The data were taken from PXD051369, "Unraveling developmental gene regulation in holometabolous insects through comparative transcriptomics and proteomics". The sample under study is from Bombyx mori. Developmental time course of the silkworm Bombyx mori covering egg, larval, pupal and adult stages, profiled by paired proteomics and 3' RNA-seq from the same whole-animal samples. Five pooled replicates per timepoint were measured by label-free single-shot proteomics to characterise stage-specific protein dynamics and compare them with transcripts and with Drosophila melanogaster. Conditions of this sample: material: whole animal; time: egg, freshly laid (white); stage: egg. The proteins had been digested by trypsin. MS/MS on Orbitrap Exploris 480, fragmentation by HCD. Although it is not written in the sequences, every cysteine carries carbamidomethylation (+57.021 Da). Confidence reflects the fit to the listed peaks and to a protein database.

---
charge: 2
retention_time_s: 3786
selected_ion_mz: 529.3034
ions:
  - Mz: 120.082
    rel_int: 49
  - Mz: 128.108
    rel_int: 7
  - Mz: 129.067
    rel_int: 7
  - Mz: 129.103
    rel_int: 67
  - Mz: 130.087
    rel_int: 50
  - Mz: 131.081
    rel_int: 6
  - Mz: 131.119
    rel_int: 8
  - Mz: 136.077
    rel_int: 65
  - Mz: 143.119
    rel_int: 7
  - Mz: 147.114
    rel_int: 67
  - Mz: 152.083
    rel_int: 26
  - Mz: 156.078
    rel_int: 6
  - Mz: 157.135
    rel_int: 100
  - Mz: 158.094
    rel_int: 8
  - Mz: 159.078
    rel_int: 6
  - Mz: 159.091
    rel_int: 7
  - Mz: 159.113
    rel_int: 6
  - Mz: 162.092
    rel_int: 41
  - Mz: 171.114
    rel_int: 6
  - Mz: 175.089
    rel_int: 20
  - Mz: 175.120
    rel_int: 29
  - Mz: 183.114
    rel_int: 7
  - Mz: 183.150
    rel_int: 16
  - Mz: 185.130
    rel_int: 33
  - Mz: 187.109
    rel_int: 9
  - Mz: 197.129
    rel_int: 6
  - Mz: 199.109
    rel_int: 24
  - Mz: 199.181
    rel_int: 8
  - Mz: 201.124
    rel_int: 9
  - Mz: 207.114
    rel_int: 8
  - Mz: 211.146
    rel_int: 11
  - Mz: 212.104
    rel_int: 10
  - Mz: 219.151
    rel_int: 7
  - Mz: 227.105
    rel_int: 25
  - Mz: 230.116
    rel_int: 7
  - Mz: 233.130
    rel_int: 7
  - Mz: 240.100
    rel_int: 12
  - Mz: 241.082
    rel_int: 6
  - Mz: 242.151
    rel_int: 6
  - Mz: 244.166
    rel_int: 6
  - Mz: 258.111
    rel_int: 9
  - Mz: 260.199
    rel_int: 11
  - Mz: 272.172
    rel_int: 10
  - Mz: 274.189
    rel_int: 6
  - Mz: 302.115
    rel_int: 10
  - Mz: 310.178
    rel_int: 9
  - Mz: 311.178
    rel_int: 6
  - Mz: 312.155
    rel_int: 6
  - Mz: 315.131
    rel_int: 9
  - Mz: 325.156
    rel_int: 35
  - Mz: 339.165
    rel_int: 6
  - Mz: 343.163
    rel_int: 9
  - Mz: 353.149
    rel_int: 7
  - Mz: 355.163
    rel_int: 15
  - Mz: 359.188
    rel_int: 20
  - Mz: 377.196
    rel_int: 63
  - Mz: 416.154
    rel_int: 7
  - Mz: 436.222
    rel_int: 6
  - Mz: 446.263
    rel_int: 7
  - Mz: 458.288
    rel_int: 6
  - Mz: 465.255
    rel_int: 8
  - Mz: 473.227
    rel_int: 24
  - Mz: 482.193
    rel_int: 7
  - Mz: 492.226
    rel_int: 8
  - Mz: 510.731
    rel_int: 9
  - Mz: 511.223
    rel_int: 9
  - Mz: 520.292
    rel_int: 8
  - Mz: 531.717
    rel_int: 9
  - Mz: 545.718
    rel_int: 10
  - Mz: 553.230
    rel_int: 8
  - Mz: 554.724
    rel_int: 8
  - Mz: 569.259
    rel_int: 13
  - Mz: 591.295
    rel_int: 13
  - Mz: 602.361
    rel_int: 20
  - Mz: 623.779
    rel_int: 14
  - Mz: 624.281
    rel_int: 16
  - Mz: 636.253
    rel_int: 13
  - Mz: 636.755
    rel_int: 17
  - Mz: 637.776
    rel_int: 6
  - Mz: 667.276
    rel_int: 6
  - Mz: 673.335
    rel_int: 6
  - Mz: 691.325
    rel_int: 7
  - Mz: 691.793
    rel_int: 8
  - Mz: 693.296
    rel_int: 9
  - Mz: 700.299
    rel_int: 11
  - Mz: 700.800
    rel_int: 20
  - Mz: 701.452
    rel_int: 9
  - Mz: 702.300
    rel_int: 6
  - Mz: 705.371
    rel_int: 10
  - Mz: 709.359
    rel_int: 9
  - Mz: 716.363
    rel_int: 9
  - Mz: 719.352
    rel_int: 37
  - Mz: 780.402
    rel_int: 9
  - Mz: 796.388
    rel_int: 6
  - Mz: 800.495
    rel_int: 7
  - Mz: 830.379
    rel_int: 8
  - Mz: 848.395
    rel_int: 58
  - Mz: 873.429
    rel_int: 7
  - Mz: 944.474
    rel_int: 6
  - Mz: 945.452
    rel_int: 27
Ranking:
- QEVVGVDALK - 0.90
Precursor error: +10.1 ppm
Bonds covered: 5 of 9
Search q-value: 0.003
Protein match: TUG ubiquitin-like domain-containing protein (A0A8R2GAD7)
Protein positions: 130-139
Protein's organism: Bombyx mori
Measured neutral mass: 1056.592 Da
Assignments: 129.103 (y(1)-H2O); 130.087 (y(1)-NH3); 147.114 (y(1)); 230.116 (a(2)); 240.100 (b(2)-H2O); 241.082 (b(2)-NH3); 258.111 (b(2)); 260.199 (y(2)); 339.165 (b(3)-H2O); 446.263 (y(4)); 520.292 (precursor-H2O++); 602.361 (y(6)); 709.359 (b(7)-H2O); 780.402 (b(8)-H2O); 800.495 (y(8))